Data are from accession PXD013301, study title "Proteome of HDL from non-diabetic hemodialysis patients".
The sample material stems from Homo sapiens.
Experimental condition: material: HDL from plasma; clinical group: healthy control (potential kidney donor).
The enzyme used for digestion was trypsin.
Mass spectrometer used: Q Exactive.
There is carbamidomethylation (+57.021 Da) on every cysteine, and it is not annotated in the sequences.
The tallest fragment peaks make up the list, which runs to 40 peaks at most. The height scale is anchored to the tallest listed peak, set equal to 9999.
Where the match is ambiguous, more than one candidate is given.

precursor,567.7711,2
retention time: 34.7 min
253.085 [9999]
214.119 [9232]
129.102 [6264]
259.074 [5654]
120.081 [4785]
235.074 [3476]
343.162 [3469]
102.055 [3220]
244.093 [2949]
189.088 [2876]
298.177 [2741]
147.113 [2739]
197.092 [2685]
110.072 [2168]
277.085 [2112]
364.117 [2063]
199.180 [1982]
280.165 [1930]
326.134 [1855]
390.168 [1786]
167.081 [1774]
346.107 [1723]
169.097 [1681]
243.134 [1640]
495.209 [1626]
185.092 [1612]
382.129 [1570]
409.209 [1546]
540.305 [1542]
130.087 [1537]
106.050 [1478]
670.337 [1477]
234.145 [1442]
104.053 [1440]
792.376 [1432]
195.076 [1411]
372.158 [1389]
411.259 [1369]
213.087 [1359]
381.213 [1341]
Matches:
#1 VNEPSILEM[Oxidation]S - high
Molecular formula: C47H79N11O19S
Monoisotopic mass: 1133.5274 Da
Precursor mass error: +0.2 ppm
Share of listed intensity explained: 55%
Bond coverage: 6 of 9
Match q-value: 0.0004
Protein: Apolipoprotein L1 (APOL1, O14791)
Protein positions: 321-330
Termini: one end was not made by the enzyme
Stretches of unproven order: V1-N2, P4-I6
Fragment annotation: 106.05 is y1 | 253.09 is y2 | 382.13 is y3 | 495.21 is y4 | 792.38 is y7 | 214.12 is b2 | 343.16 is b3 | 189.09 is y2-64 | 235.07 is y2-18 | 364.12 is y3-18 | 197.09 is b2-17 | 326.13 is b3-17 | 280.17 is int(PSI-18) | 298.18 is int(PSI) | 372.16 is int(LEM[Oxidation]-18) | 390.17 is int(LEM[Oxidation]) | 411.26 is int(PSIL) | 540.31 is int(PSILE) | 102.06 is imm(E) | 104.05 is imm(M)